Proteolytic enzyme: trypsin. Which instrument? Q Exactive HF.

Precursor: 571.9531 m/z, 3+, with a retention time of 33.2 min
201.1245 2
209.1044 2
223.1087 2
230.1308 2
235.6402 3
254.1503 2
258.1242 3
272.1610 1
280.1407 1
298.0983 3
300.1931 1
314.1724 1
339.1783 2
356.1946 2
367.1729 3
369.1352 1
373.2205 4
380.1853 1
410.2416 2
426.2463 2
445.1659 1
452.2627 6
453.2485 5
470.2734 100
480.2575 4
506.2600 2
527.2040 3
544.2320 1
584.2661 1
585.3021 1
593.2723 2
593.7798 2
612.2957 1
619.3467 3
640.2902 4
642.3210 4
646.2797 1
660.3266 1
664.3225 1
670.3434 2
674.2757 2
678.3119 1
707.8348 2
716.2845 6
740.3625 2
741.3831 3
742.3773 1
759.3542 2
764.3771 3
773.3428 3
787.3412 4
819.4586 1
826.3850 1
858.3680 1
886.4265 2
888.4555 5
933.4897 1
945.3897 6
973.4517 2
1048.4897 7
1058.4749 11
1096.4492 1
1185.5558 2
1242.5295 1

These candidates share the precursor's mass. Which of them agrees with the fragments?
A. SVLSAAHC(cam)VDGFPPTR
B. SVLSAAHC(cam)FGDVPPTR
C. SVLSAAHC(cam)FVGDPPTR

C. Count the b and y ions that match: 12 for A, 14 for B and 16 for C.

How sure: 99%
Peak identities: y4 (470.2734) | y9 (1048.4897) | y4-H2O (452.2627) | y4-NH3 (453.2485) | y8 (888.4555) | y3 (373.2205) | y6 (642.3210) | y4++ (235.6402) | y14++ (764.3771) | int. SAAH (367.1729) | int. HC(cam) (298.0983) | y7 (741.3831) | y13++ (707.8348) | y10++ (593.2723) | y10 (1185.5558) | int. LSA-H2O (254.1503) | int. AH (209.1044) | int. LS (201.1245) | y3-NH3 (356.1946) | b9 (973.4517) | b8 (826.3850) | int. AHC(cam) (369.1352) | int. HC(cam)F (445.1659) | int. AAH (280.1407) | int. HC(cam)FV (544.2320) | y10-H2O++ (584.2661) | int. LSA (272.1610) | b3 (300.1931) | y5 (585.3021) | y12++ (664.3225)